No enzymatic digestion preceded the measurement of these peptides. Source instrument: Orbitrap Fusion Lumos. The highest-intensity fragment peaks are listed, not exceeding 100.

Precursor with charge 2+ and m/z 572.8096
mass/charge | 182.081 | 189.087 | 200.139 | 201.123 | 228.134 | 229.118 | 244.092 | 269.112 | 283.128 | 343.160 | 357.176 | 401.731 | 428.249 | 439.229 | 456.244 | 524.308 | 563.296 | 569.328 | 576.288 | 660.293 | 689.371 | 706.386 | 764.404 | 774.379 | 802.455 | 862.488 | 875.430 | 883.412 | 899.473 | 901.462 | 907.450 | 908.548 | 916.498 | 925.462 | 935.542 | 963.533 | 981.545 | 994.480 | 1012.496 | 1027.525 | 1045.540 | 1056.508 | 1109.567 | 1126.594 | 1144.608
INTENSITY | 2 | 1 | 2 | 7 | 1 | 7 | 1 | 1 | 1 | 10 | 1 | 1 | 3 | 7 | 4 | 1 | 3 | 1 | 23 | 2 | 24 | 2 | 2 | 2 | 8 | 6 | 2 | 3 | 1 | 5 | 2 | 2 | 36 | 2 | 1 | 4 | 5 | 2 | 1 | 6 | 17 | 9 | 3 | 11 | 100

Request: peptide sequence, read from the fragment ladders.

Charge 2+ and m/z 572.8096 put the neutral mass of the precursor at 1143.605 Da.

y ions: C-terminus first, starting mass water plus a proton (19.018):
y1 182.081: +163.063 = Y
y2 283.128: +101.047 = T
y3 439.229: +156.101 = R
y4 576.288: +137.059 = H
y5 689.371: +113.083 = L/I
y6 802.455: +113.084 = L/I
y7 916.498: +114.043 = N
y8 1045.540: +129.042 = E
How far from the last y ion to MH+? 99.07 = V

b ladder, read from the N-terminal end, beginning with a proton (1.007):
b2 229.118: +228.111 = maybe D + L/I, or E + V, or M + P; order not shown
b3 343.160: +114.042 = N
b4 456.244: +113.084 = L/I
b5 569.328: +113.084 = L/I
b6 706.386: +137.058 = H
b7 862.488: +156.102 = R
b8 963.533: +101.045 = T
Last b -> MH+ - H2O (whole peptide): 163.07 = Y

The peptide in the match is VENLLHRTY, at 1143.604 Da by calculation. Caveat: nothing in these steps tells L from I.

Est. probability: 99%
Fragment ions: [(1144.608, "precursor"), (916.498, "y7"), (689.371, "y5"), (576.288, "y4"), (1045.540, "y8"), (343.160, "b3"), (802.455, "y6"), (439.229, "y3"), (229.118, "b2"), (201.123, "a2"), (1027.525, "y8-H2O"), (862.488, "b7"), (456.244, "b4"), (963.533, "b8"), (428.249, "a4"), (200.139, "int. NL-CO"), (182.081, "y1"), (706.386, "b6"), (283.128, "y2"), (357.176, "int. ENL"), (401.731, "y6^2"), (228.134, "int. NL"), (569.328, "b5"), (899.473, "y7-NH3"), (935.542, "a8"), (244.092, "int. EN")]